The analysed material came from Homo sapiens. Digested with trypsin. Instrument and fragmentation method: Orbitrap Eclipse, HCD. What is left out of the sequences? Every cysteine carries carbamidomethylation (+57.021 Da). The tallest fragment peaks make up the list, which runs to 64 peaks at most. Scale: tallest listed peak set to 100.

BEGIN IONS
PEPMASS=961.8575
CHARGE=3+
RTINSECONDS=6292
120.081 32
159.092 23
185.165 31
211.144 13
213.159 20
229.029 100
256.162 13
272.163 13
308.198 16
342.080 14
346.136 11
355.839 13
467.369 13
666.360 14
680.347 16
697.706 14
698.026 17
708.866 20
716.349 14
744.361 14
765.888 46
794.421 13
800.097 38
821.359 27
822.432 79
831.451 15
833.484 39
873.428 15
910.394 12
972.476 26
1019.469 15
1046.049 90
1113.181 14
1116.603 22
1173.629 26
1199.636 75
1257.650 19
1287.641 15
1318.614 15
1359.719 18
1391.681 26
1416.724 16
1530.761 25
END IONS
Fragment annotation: 1046.05 [y19++]; 1199.64 [y22++]; 272.16 [b3+]
Interpretation: SLALTPPLPPLPEASIYNTDHLALSPR (about even)
Observed mass: 2882.551 Da